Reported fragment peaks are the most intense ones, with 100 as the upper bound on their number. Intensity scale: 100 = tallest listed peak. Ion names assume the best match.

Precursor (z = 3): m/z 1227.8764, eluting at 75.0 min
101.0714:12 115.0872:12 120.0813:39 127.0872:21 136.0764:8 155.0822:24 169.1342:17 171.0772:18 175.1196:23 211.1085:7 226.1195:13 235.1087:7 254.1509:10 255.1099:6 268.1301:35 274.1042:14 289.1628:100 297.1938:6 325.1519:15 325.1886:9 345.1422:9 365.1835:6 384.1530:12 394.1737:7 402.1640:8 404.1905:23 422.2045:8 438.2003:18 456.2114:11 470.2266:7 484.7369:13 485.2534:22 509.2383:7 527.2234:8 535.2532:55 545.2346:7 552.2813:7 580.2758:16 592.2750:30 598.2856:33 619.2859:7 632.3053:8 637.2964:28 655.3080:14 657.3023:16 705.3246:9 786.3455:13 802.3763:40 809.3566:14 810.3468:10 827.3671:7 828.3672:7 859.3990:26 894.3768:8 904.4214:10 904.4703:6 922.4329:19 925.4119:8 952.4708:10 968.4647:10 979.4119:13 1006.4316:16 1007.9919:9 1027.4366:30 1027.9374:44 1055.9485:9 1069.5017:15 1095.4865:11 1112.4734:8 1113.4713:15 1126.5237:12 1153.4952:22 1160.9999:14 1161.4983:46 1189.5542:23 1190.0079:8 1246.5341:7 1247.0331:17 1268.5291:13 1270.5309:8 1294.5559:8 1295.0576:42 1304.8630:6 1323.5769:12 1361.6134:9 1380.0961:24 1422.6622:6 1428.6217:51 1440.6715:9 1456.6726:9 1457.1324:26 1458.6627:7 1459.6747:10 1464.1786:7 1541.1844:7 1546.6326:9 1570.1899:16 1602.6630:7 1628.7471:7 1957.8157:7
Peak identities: y1 +R at 175.1196; y3 +FY at 485.2534; y5 +GD at 657.3023; y6 +E at 786.3455; y8 +GY at 1006.4316; y9 +F at 1153.4952; y10 +D at 1268.5291; y14 at 1602.6630; y19(2+) at 1027.4366; y20(2+) +G at 1055.9485; y21(2+) +P[Oxidation] at 1112.4734; y22(2+) +P at 1160.9999; y25(2+) +P[Oxidation]PG at 1294.5559; b6 at 545.2346; b10 at 827.3671; b16 at 1361.6134; b17 +P at 1458.6627; b19 +P[Oxidation]G at 1628.7471; b3-H2O at 255.1099; b6-H2O at 527.2234; b10-H2O at 809.3566; b10-NH3 at 810.3468; internal GPA at 226.1195; internal GPP[Oxidation] at 268.1301; internal GPP[Oxidation]G at 325.1519; internal P[Oxidation]PGP at 365.1835; internal PGPP[Oxidation]G at 422.2045; internal P[Oxidation]GP[Oxidation]PG at 438.2003; internal PP[Oxidation]GPSG at 509.2383; internal PP[Oxidation]GP[Oxidation]PG at 535.2532; Imm-Q at 101.0714; Imm-F at 120.0813; Imm-Y at 136.0764; b10 isotope at 828.3672; y19(2+) isotope at 1027.9374; b17 isotope at 1459.6747
Call: GSQGSQGPAGPP[Oxidation]GP[Oxidation]PGPP[Oxidation]GPP[Oxidation]GPSGGGYDFGYEGDFYR (very weak); GSQGSQGPAGPP[Oxidation]GPP[Oxidation]GPP[Oxidation]GP[Oxidation]PGPSGGGYDFGYEGDFYR (very weak)
Precursor neutral mass: 3680.607 Da

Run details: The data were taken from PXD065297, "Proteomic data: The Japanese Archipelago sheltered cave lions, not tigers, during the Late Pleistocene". Sample conditions: organism: Panthera leo; material: bone; setting: modern museum specimen; extract: ammonium bicarbonate extraction, trypsin digestion. Digested with trypsin. Instrument and fragmentation method: Orbitrap Exploris 480, HCD.